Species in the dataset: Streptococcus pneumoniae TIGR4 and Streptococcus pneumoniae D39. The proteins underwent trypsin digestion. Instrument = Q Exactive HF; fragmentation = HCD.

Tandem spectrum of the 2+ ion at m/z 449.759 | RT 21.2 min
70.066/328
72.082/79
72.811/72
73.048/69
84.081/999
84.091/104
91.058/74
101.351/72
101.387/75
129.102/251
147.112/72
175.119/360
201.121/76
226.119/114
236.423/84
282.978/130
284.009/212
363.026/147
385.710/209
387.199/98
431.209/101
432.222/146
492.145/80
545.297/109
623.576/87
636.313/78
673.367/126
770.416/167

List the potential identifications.
KPQIQER, probability 99%

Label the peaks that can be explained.
imm K-17 84.08, y1 175.12, imm P 70.07, y6^2 385.71, y6 770.42, y3 432.22, y5 673.37, y4 545.30